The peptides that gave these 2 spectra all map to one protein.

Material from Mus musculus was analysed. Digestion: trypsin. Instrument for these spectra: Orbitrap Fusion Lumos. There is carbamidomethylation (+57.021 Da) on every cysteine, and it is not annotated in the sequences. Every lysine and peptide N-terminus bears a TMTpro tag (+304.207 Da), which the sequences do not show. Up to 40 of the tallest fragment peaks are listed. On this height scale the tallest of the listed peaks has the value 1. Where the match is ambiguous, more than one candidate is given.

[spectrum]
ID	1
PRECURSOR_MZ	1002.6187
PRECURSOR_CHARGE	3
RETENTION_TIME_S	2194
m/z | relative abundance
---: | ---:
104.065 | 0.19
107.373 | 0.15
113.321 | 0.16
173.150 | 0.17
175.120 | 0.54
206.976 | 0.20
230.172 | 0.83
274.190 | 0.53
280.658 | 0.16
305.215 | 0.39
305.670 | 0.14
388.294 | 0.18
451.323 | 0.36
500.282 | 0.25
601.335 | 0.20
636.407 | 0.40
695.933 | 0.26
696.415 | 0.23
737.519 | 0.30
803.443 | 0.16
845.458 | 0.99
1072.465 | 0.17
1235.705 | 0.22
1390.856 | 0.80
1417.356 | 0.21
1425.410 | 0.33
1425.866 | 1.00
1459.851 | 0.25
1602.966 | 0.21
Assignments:
m/z 175.120: y1
m/z 274.190: y2
m/z 305.215: cleaved tag
m/z 500.282: y4
m/z 601.335: y5
m/z 695.933: y9(2+)
m/z 737.519: b1
m/z 845.458: y7
m/z 1390.856: y9
Ranked matches:
1. KFSKPDLKPFTPEVR - 99%

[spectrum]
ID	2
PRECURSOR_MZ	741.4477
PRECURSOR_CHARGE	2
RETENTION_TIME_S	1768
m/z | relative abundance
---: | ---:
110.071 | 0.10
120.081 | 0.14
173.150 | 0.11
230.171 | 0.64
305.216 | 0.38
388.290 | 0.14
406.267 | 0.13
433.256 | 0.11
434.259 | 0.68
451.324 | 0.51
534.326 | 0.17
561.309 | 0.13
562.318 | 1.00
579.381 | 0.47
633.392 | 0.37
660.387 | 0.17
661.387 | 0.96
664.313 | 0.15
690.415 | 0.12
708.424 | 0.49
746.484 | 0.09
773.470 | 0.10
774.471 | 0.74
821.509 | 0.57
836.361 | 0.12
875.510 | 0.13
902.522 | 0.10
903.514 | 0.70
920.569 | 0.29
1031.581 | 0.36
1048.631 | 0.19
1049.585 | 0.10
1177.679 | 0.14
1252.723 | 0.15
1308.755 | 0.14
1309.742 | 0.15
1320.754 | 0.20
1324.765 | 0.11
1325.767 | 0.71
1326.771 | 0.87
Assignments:
m/z 305.216: cleaved tag
m/z 406.267: a1
m/z 434.259: b1
m/z 451.324: y1
m/z 534.326: a2
m/z 562.318: b2
m/z 579.381: y2
m/z 633.392: a3
m/z 661.387: b3
m/z 690.415: y3-H2O
m/z 708.424: y3
m/z 774.471: b4
m/z 821.509: y4
m/z 903.514: b5
m/z 920.569: y5
m/z 1031.581: b6
m/z 1048.631: y6
Ranked matches:
1. EQVLEQK - 99%

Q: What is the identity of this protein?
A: Microtubule-associated protein 1A (Map1a, Q9QYR6).